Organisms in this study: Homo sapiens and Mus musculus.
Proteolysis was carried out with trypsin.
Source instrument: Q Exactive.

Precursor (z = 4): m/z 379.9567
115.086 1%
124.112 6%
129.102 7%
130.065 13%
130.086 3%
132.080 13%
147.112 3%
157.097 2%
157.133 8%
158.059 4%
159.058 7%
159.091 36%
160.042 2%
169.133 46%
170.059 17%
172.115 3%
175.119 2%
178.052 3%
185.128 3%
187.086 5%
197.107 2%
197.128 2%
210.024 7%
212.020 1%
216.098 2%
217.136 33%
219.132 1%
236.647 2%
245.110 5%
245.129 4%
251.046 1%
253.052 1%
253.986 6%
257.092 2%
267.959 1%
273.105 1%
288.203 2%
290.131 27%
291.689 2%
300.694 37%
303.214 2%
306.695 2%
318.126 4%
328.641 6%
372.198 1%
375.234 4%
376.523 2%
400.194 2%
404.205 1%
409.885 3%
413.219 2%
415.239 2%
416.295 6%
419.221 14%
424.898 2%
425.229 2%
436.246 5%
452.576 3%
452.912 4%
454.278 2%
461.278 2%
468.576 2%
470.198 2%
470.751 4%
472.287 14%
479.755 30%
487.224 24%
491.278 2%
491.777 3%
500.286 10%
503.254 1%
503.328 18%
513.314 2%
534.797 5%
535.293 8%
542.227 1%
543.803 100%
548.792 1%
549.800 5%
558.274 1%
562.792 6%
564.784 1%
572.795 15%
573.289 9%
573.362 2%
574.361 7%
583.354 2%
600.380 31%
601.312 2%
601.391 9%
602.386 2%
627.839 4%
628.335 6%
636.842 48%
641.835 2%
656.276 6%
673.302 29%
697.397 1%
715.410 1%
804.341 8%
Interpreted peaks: y9(2+) 543.803; y10(2+) 636.842; y5(2+) 300.694; immonium W 159.091; a2 217.136; y5 600.380; int(MW-CO) 290.131; int(SQRD) 487.224; y4 503.328; y8(2+) 500.286; y9-NH3(2+) 535.293; y1-H2O 129.102; y3 416.295; y9-H2O(2+) 534.797; int(MW) 318.126; y10-H2O(2+) 627.839; b2 245.129; y1-NH3 130.086; y1 147.112; y8-NH3(2+) 491.777; int(SQ) 216.098; int(PSLR) 454.278; y5-NH3 583.354; int(QRD) 400.194; y2 303.214; y5-H2O(2+) 291.689; y10(3+) iso1 425.229; y11(3+) 468.576; y10(3+) 424.898; y8-H2O(2+) 491.278; int(WSQR) 558.274; y6 715.410; int(SQR) 372.198; y6-H2O 697.397
Shortlist:
1) IMWSQRDPSLRK (confident)
Modifications: none | Calculated monoisotopic mass: 1515.7980 Da | Bond coverage: 10 of 11 | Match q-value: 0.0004